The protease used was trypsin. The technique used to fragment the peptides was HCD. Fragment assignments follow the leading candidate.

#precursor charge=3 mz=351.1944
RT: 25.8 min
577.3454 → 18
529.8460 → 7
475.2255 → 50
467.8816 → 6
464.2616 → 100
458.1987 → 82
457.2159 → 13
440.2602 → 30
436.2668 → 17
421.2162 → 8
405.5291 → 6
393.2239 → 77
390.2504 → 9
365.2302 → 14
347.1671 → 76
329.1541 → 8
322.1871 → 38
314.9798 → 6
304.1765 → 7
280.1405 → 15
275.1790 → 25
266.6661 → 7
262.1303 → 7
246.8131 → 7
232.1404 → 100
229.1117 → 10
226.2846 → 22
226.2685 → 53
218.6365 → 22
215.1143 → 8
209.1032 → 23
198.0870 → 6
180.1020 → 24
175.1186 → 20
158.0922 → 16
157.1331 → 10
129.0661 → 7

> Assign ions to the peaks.
a2 157.1331 | y1-17 158.0922 | y1 175.1186 | HA internal 209.1032 | y2-17 215.1143 | y4-18^2+ 229.1117 | y2 232.1404 | HAA internal 280.1405 | b3-18 304.1765 | b3 322.1871 | y3-18 329.1541 | y3 347.1671 | a4 365.2302 | b4 393.2239 | a5 436.2668 | y4-18 457.2159 | y4-17 458.1987 | b5 464.2616 | y4 475.2255 | b6 577.3454

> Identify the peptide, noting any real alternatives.
AIHAAIQDGR - 99%

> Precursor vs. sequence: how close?
The calculated value is m/z 351.1930, and the resulting error is +4.1 ppm.

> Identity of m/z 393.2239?
mz=393.2239; ion=b4; description=the first 4 residues (AIHA), charge 1+